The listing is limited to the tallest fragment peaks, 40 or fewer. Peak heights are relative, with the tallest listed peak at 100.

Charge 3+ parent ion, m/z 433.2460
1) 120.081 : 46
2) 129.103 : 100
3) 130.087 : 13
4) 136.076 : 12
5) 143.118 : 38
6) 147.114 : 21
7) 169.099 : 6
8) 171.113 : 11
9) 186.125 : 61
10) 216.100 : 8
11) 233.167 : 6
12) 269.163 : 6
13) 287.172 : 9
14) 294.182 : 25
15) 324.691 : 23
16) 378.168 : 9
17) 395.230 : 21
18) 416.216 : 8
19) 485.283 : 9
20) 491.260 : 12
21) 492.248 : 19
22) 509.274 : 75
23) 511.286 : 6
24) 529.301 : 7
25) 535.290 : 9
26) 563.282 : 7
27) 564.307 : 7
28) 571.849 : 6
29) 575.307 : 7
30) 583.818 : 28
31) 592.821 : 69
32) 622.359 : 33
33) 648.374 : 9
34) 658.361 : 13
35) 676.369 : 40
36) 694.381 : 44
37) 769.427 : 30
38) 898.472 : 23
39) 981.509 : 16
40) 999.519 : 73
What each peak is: {"147.114": "y1 +K", "294.182": "y2 +F", "395.230": "y3 +T", "509.274": "y4 +N", "622.359": "y5 +I", "769.427": "y6 +F", "898.472": "y7 +E", "999.519": "y8 +T", "564.307": "y9 2+ +K", "592.821": "y10 2+ +G", "171.113": "b2 +IG", "529.301": "b5 +KTE", "676.369": "b6 +F", "129.103": "y1-H2O", "130.087": "y1-NH3", "491.260": "y4-H2O", "492.248": "y4-NH3", "981.509": "y8-H2O", "583.818": "y10-H2O 2+", "511.286": "b5-H2O", "658.361": "b6-H2O", "143.118": "a2", "648.374": "a6", "186.125": "GK internal", "216.100": "NT internal", "269.163": "GKT-H2O internal", "287.172": "GKT internal", "378.168": "TEF internal", "416.216": "GKTE internal", "120.081": "immonium F"}
Peptide: IGKTEFINTFK - 99%
Error: +6.4 ppm
Explained intensity: 87%
Bond coverage: 10 of 10
Precursor neutral mass: 1296.716 Da
Residues whose order the peaks leave open: none

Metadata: Species in the dataset: Nitratidesulfovibrio vulgaris str. Hildenborough and Methanococcus maripaludis S2. Sample details: material: whole cells; medium: CCMA medium, anaerobic, 37 °C; time: stationary phase. Proteins were subjected to digestion with trypsin. Measured on Orbitrap Exploris 480 (HCD).